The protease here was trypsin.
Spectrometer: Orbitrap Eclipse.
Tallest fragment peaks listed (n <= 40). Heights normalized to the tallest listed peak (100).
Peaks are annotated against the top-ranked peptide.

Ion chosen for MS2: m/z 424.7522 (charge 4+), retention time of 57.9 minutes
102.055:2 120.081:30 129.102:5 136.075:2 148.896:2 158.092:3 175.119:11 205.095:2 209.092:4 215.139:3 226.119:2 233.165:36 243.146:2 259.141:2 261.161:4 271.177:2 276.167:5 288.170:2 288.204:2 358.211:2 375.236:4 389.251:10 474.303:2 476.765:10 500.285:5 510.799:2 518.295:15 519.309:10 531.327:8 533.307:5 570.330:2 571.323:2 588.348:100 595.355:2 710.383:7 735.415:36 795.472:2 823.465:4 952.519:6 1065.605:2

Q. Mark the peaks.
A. 518.295 is y4, 175.119 is y1, 476.765 is b8++, 389.251 is y3, 952.519 is b8, 276.167 is y2, 500.285 is y4-H2O, 533.307 is b9++, 158.092 is y1-NH3, 259.141 is y2-NH3, 1065.605 is b9, 243.146 is b2, 226.119 is b2-NH3, 102.055 is imm. E, 570.330 is b5

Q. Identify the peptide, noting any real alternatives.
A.
1. NKDVLRPEIIEITR | 0.90

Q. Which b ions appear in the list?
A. b2, b5, b8 and b9.

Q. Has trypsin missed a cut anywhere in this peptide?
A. 1, after K2.

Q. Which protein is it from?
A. Myosin-D (Q9XYF6), residues 600 to 613.

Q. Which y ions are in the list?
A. y1, y2, y3 and y4.